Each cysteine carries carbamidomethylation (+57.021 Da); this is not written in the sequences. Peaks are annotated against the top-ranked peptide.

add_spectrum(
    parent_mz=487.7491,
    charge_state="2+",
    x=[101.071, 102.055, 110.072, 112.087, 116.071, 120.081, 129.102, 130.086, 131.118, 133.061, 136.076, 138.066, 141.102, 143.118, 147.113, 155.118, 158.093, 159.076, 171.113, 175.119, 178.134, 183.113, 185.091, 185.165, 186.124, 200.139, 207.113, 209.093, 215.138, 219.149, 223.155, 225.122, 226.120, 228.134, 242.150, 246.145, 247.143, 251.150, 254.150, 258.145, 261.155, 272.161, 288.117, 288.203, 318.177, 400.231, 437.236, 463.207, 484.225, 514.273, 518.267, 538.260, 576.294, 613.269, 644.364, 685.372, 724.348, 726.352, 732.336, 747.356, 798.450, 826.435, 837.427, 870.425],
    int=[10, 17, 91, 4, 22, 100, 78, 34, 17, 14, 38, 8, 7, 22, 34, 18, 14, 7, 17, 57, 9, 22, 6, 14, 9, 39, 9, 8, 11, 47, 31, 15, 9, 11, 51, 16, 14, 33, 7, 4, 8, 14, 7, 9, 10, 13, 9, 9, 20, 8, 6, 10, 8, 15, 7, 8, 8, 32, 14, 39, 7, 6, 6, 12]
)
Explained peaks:
175.119: y1
463.207: y3
576.294: y4
747.356: y6
228.134: b2
158.093: y1-NH3
200.139: a2
101.071: imm(Q)
112.087: imm(R-NH3)
Proposed peptide: NLGNLCQR (90%)
Theoretical neutral mass: 973.4763 Da; Precursor mass error: +7.5 ppm; Cleavages seen: 4 of 7; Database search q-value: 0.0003; Neutral mass: 973.484 Da; Residues whose order the peaks leave open: N1-L2, G3-N4, C6-Q7

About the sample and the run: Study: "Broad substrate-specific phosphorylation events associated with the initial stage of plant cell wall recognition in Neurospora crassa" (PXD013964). The sample analysed here came from Neurospora crassa. Recorded for this sample: strain: FGSC 2489; genotype: wild type; medium: Vogel's salts, pre-grown on 2% sucrose; treatment: glucomannodextrins; dose: 2 mM; time: 2 minute. Proteins were proteolysed with trypsin. Data were collected on Q Exactive.